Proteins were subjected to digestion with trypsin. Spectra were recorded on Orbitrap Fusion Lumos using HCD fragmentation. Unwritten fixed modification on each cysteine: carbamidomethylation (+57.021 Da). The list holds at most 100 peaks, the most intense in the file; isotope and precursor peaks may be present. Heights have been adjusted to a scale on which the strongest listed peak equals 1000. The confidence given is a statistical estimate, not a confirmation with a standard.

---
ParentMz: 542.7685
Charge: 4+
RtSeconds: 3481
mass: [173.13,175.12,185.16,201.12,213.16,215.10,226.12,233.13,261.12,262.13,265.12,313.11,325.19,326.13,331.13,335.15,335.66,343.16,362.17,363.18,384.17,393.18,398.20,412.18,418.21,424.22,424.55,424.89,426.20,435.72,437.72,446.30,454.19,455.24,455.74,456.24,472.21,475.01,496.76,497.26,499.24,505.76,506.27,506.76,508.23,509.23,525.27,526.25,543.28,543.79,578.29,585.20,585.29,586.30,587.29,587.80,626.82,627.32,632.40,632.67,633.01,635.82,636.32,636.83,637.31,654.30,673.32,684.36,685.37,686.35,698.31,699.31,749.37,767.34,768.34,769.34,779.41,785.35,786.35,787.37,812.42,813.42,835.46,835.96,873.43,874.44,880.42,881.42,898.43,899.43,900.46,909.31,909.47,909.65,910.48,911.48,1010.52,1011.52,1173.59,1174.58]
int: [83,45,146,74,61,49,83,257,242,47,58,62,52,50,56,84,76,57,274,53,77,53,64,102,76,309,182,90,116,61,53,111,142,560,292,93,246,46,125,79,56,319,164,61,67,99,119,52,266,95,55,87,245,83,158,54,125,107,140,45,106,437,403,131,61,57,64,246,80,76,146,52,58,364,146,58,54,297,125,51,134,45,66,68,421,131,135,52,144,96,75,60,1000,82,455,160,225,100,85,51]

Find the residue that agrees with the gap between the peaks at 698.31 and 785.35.
The gap amounts to 87.04; the matching residue is serine (S) at residue mass 87.03.

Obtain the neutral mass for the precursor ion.
With 1.00728 as the proton mass, (m/z − 1.00728) × 4 = 2167.045 Da.

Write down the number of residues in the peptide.
It has 18 residues.

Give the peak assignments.
173.13 is internal IS-CO, 175.12 is y1, 185.16 is internal VL-CO, 201.12 is internal IS, 213.16 is internal VL, 226.12 is internal PQ, 233.13 is internal PY-CO, 261.12 is internal PY, 262.13 is internal PY+i, 265.12 is internal YT, 325.19 is internal PQV, 326.13 is internal GHM, 335.15 is y2, 362.17 is internal PYT, 363.18 is internal PYT+i, 384.17 is b7-H2O(2+), 393.18 is b7(2+), 398.20 is y6-NH3(2+), 424.22 is y10(3+), 424.55 is y10(3+)+i, 424.89 is y10(3+)+2i, 454.19 is b4, 455.24 is y7(2+), 455.74 is y7(2+)+i, 456.24 is y7(2+)+2i, 472.21 is y3, 496.76 is y8-H2O(2+), 497.26 is y8-H2O(2+)+i, 505.76 is y8(2+), 506.27 is y8(2+)+i, 506.76 is y8(2+)+2i, 578.29 is y9-H2O(2+), 585.29 is y4, 586.30 is y4+i, 587.29 is y9(2+), 587.80 is y9(2+)+i, 626.82 is y10-H2O(2+), 627.32 is y10-H2O(2+)+i, 635.82 is y10(2+), 684.36 is y5, 685.37 is y5+i, 686.35 is internal PYTPQV, 698.31 is b6, 699.31 is b6+i, 767.34 is b7-H2O, 768.34 is b7-H2O+i, 785.35 is b7, 786.35 is b7+i, 812.42 is y6, 813.42 is y6+i, 880.42 is b8-H2O, 881.42 is b8-H2O+i, 898.43 is b8, 899.43 is b8+i, 909.47 is y7, 910.48 is y7+i, 911.48 is y7+2i, 1010.52 is y8, 1173.59 is y9

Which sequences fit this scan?
MQGHMISLPYTPQVLHCR (prob. 0.99)

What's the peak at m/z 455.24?
mz=455.24; ion=y7(2+); description=the last 7 residues (PQVLHCR), charge 2+